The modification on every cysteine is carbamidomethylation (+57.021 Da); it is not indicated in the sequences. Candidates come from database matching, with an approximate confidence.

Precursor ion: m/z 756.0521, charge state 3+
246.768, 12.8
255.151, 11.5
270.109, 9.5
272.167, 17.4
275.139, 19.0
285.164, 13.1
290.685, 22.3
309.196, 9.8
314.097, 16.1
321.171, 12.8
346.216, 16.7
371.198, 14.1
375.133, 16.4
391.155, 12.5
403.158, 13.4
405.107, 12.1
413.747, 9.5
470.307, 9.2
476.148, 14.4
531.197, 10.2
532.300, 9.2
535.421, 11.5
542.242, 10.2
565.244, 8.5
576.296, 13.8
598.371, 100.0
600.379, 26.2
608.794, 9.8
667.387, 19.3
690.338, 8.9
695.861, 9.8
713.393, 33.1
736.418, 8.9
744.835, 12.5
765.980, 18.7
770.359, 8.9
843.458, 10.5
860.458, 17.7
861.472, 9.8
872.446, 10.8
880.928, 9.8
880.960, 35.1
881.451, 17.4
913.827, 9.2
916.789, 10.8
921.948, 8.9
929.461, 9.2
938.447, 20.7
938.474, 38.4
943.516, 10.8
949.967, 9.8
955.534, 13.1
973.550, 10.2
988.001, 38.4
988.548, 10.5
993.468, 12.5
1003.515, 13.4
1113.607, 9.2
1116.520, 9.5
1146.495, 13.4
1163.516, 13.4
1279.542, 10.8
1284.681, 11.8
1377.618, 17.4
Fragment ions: 272.167 is y2 +PR, 470.307 is y4 +VV, 598.371 is y5 +Q, 713.393 is y6 +N[Deamidated], 860.458 is y7 +F, 973.550 is y8 +I, 736.418 is y13++, 880.928 is y15++ +CE, 938.447 is y16++ +D, 988.001 is y17++ +V, 1284.681 is y11-NH3, 929.461 is y16-H2O++, 275.139 is b2-NH3, 375.133 is VDC internal, 405.107 is DCE internal
Assignment: YKVDCEAVRGDIFN[Deamidated]QVVPR (fairly high, 95%); else YKVDCEAVRGDIFNQ[Deamidated]VVPR (very low, 5%)
The doubt is over which residue is modified.
Chemical formula: C99H156N28O31S; Theoretical neutral mass: 2265.1212 Da; Precursor error: +5.8 ppm; Share of listed intensity explained: 34%; Bond coverage: 10 of 18; From protein: NAD-dependent protein deacetylase sirtuin-1 (SIRT1, Q96EB6); Protein positions: 376-394; Species: Homo sapiens; Observed mass: 2265.134 Da

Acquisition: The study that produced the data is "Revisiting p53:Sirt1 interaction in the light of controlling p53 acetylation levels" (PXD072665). Organism(s): Homo sapiens. Digested with trypsin.